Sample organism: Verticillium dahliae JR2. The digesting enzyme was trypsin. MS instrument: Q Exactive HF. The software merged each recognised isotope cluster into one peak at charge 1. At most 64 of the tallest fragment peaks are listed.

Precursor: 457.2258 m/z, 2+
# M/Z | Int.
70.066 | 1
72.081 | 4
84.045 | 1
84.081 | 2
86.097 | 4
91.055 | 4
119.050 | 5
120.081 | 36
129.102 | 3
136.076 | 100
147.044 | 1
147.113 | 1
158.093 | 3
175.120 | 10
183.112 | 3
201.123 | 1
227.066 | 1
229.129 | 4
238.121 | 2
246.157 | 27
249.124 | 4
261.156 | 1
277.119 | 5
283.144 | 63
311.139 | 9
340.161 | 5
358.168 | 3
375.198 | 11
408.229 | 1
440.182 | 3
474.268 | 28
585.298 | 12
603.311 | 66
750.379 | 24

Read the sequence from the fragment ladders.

The neutral mass is 912.437 Da for the 2+ precursor at m/z 457.2258.

The y series goes from the C-terminus, and its starting value is water plus a proton (19.018):
y1 175.120: +156.102 = R
y2 246.157: +71.037 = A
y3 375.198: +129.041 = E
y4 474.268: +99.070 = V
y5 603.311: +129.043 = E
y6 750.379: +147.068 = F
Delta mass, final y ion to intact peptide (MH+): 163.07 = Y

b series | from N-terminus | start H+ (1.007):
b2 311.139: +310.132 = a gap that may be F + Y (this step gives no order)
b3 440.182: +129.043 = E

For the matched peptide, YFEVEAR, the calculated mass is 912.434 Da.

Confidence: high
Interpreted peaks: 136.076 = immonium Y, 603.311 = y5, 283.144 = a2, 120.081 = immonium F, 474.268 = y4, 246.157 = y2, 750.379 = y6, 585.298 = y5-H2O, 375.198 = y3, 175.120 = y1, 311.139 = b2, 277.119 = internal-FE, 72.081 = immonium V, 249.124 = internal-FE-CO, 229.129 = y2-NH3, 158.093 = y1-NH3, 440.182 = b3, 84.045 = immonium E-H2O